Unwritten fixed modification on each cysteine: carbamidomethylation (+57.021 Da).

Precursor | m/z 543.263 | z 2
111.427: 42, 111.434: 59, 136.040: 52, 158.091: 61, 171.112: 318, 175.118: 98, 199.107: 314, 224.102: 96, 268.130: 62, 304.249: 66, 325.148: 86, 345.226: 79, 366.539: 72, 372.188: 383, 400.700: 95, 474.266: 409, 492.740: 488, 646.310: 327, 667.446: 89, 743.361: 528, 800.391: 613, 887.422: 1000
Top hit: TPSGPGDEVAR
Posterior probability: 99%
Calculated monoisotopic mass: 1084.5149 Da | Cleavages seen: 8 of 10 | Source protein: Arfaptin-2 (ARFIP2, P53365) | Residues: 76-86
Peak labels: 887.422 [y9+] | 800.391 [y8+] | 743.361 [y7+] | 492.740 [y10++] | 474.266 [y4+] | 372.188 [y7++] | 646.310 [y6+] | 171.112 [a2+] | 199.107 [b2+] | 175.118 [y1+] | 400.700 [y8++] | 325.148 [b4-H2O+] | 345.226 [y3+] | 268.130 [b3-H2O+] | 158.091 [y1-NH3+]

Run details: The sample was taken from Homo sapiens. The method of fragmentation was HCD.